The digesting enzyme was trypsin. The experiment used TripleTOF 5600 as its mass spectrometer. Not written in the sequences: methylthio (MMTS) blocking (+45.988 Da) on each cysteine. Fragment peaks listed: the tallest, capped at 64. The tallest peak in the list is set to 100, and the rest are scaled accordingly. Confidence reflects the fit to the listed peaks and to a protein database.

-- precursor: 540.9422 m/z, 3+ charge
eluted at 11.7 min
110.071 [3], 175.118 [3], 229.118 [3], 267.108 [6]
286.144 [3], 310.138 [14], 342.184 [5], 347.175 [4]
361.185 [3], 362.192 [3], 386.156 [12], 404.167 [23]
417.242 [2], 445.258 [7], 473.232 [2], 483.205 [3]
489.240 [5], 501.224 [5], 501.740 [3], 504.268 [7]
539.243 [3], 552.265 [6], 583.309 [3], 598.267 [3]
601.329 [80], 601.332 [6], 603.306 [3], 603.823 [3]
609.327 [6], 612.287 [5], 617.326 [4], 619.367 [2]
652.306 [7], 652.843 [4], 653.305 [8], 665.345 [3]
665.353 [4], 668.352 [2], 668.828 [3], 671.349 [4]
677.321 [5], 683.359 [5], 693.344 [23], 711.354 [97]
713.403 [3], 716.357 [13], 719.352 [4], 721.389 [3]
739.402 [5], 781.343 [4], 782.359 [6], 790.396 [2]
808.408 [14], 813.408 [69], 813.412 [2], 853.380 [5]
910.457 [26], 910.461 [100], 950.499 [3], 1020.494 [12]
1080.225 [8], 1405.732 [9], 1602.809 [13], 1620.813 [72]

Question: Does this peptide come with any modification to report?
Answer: No modification to report.

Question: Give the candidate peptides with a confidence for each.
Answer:
* EHHPPLPPDPSLER [0.99]

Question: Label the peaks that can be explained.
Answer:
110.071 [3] [imm H], 175.118 [3] [y1], 229.118 [3] [?], 267.108 [6] [b2]
286.144 [3] [?], 310.138 [14] [internal PPD], 342.184 [5] [?], 347.175 [4] [b6-H2O^2]
361.185 [3] [?], 362.192 [3] [?], 386.156 [12] [b3-H2O], 404.167 [23] [b3]
417.242 [2] [y3], 445.258 [7] [internal HPPL], 473.232 [2] [?], 483.205 [3] [b4-H2O]
489.240 [5] [?], 501.224 [5] [b4], 501.740 [3] [b9-H2O^2], 504.268 [7] [y4]
539.243 [3] [?], 552.265 [6] [?], 583.309 [3] [y5-H2O], 598.267 [3] [b5]
601.329 [80] [?], 601.332 [6] [y5], 603.306 [3] [?], 603.823 [3] [?]
609.327 [6] [y11^2], 612.287 [5] [?], 617.326 [4] [internal PPLPPD], 619.367 [2] [?]
652.306 [7] [?], 652.843 [4] [?], 653.305 [8] [?], 665.345 [3] [?]
665.353 [4] [?], 668.352 [2] [?], 668.828 [3] [?], 671.349 [4] [?]
677.321 [5] [?], 683.359 [5] [a6], 693.344 [23] [b6-H2O], 711.354 [97] [b6]
713.403 [3] [?], 716.357 [13] [y6], 719.352 [4] [?], 721.389 [3] [?]
739.402 [5] [?], 781.343 [4] [?], 782.359 [6] [?], 790.396 [2] [b7-H2O]
808.408 [14] [b7], 813.408 [69] [?], 813.412 [2] [y7], 853.380 [5] [?]
910.457 [26] [?], 910.461 [100] [y8], 950.499 [3] [?], 1020.494 [12] [b9]
1080.225 [8] [?], 1405.732 [9] [?], 1602.809 [13] [?], 1620.813 [72] [precursor]

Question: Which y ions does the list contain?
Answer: y1, y3, y4, y5, y6, y7, y8 and y11.

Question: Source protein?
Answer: CS domain-containing protein (Tb11.01.3290, Q383D2), residues 121 to 134.

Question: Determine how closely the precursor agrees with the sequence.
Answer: Error -0.5 ppm vs. calculated m/z 540.9425.

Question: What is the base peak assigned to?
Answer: At m/z 910.461: y8, corresponding to the last 8 residues (PPDPSLER), charge 1+.